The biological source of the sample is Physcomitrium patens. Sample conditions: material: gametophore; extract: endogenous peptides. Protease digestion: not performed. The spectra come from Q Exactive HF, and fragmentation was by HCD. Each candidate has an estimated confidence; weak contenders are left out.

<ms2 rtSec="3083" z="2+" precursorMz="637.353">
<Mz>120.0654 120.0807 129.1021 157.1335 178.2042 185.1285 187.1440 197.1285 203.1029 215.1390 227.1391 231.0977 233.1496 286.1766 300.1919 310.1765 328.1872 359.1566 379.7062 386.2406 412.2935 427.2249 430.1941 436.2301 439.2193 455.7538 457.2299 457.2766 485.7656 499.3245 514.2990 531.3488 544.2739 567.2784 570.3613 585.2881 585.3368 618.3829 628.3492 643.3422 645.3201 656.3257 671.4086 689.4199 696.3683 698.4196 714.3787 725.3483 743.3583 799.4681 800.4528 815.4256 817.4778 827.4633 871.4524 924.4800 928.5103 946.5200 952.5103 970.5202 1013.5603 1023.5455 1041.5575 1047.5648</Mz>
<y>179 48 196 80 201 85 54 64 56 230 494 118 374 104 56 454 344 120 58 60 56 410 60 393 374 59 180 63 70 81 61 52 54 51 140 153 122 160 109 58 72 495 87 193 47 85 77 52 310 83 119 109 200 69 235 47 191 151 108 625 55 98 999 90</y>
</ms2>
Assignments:
y1 120.0654
int AL-CO 157.1335
int AL 185.1285
int TE-CO 203.1029
y2-H2O 215.1390
b2 227.1391
int TE 231.0977
y2 233.1496
y3-H2O 286.1766
a3 300.1919
b3-H2O 310.1765
b3 328.1872
int TEQ 359.1566
int ASKV 386.2406
int KVAL 412.2935
b8-H2O++ 427.2249
int TEQA 430.1941
b8++ 436.2301
b4-H2O 439.2193
b4 457.2299
b9++ 485.7656
y5 531.3488
b5-H2O 567.2784
b5 585.2881
y6 618.3829
parent-H2O++ 628.3492
b6 656.3257
y7-H2O 671.4086
y7 689.4199
b7-H2O 725.3483
b7 743.3583
y8-H2O 799.4681
y8-NH3 800.4528
y8 817.4778
b8 871.4524
y9-H2O 928.5103
y9 946.5200
b9-H2O 952.5103
b9 970.5202
a10 1013.5603
b10-H2O 1023.5455
b10 1041.5575
y10 1047.5648
Match: (+42.01)-ALTEQASKVALT (confidence 99%)
Modified residues: acetylation on the N-terminus
Chemical formula: C55H96N14O20
Monoisotopic mass: 1272.6925 Da
Share of listed intensity explained: 83%
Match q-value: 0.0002
Order taken from the database: A1-L2